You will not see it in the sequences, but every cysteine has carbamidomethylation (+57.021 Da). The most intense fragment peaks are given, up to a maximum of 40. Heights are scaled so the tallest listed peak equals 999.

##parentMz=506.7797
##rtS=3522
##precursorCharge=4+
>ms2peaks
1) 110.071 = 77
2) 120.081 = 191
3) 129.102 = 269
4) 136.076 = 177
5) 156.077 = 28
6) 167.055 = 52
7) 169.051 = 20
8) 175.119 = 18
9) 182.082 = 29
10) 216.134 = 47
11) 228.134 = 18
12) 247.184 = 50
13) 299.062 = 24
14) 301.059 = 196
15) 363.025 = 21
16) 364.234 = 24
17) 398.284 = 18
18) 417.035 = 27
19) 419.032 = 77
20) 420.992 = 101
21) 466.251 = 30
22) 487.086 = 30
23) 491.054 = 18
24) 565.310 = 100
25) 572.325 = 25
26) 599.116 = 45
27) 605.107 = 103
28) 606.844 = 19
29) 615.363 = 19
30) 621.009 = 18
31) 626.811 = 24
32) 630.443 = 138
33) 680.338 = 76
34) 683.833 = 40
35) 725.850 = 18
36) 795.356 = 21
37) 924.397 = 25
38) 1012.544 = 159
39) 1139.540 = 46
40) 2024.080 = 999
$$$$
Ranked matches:
1) IRKLFNLSKEDDVRQY | 99%
PTMs: none; Molecular formula: C90H146N26O27; Calculated monoisotopic mass: 2023.0851 Da; Explained intensity: 58%; Order not shown by the fragments: I1-K3, L4-F5, S8-K9, V13-R14
Fragment annotation: 182.082 is y1, 565.310 is y4, 680.338 is y5, 795.356 is y6, 924.397 is y7, 1139.540 is y9, 626.811 is y10++, 683.833 is y11++, 398.284 is b3, 615.363 is b10++, 572.325 is b14+++, 247.184 is b4-H2O++, 1012.544 is precursor++, 2024.080 is precursor, 120.081 is imm. F, 136.076 is imm. Y

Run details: The sample material stems from Mus musculus. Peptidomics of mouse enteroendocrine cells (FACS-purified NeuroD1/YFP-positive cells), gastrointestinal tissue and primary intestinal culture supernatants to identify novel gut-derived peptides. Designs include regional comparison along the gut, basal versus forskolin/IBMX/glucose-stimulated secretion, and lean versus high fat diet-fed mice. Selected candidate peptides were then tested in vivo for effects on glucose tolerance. Enzyme: none (no digestion step). These spectra were measured on Q Exactive.